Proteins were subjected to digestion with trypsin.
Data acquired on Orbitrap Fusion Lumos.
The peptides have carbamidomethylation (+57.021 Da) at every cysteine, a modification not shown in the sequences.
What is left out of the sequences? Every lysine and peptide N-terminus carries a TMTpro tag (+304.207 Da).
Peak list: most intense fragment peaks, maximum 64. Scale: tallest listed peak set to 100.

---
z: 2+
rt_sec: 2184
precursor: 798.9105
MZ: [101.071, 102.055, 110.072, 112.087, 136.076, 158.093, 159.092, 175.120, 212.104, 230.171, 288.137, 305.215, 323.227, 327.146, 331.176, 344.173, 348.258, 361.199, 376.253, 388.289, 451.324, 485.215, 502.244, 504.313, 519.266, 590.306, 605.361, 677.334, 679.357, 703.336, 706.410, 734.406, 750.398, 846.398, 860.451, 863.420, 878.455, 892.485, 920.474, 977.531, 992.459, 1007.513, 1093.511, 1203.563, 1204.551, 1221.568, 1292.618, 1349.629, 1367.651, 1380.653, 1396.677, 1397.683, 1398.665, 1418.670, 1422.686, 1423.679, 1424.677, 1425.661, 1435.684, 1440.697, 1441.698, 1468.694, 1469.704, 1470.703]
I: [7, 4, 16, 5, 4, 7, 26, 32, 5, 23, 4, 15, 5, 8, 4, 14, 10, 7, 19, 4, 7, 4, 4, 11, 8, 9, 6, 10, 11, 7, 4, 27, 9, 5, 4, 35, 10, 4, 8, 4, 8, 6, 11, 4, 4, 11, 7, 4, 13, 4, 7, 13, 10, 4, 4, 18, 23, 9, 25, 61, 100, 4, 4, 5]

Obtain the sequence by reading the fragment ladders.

The precursor, m/z 798.9105 with charge state 2+, has neutral mass 1595.806 Da.

y fragments, read from the C-terminus, starting with one water and one proton (19.018):
y1 175.120: +156.102 = R
y2 361.199: +186.079 = W
y4 519.266: +158.067 = a gap, perhaps A + S, or G + T
y5 590.306: +71.040 = A
y6 677.334: +87.028 = S
y7 863.420: +186.086 = W
y8 992.459: +129.039 = E
y9 1093.511: +101.052 = T
y10 1221.568: +128.057 = Q
Delta (MH+ - last y): 375.25 = A with the terminal +304.21

b series, reading in from the N-terminus, initial value a proton (1.007):
b1 376.253: +375.246 = A with the terminal +304.21
b2 504.313: +128.060 = Q
b3 605.361: +101.048 = T
b4 734.406: +129.045 = E
b5 920.474: +186.068 = W
b6 1007.513: +87.039 = S
b ion 1422.686: +415.173 = an unassigned stretch
Subtracting water and the last b ion from MH+: 156.12 = R

The steps fix AQTEWSA<gap 158.067>WR, where a mass stands for residues that they leave open.

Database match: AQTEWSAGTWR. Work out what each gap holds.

158.067: GT, 158.069 by calculation
Calculated mass 1595.802 Da; observed 1595.806 Da.

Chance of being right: 0.99
Fragment annotation: 101.071 [imm(Q)]; 102.055 [imm(E)]; 112.087 [imm(R-NH3)]; 158.093 [y1-NH3+]; 159.092 [imm(W)]; 175.120 [y1+]; 305.215 [whole tag]; 344.173 [y2-NH3+]; 348.258 [a1+]; 361.199 [y2+]; 376.253 [b1+]; 502.244 [y4-NH3+]; 504.313 [b2+]; 519.266 [y4+]; 590.306 [y5+]; 605.361 [b3+]; 677.334 [y6+]; 706.410 [a4+]; 734.406 [b4+]; 846.398 [y7-NH3+]; 863.420 [y7+]; 892.485 [a5+]; 920.474 [b5+]; 992.459 [y8+]; 1007.513 [b6+]; 1093.511 [y9+]; 1203.563 [y10-H2O+]; 1204.551 [y10-NH3+]; 1221.568 [y10+]; 1422.686 [b10+]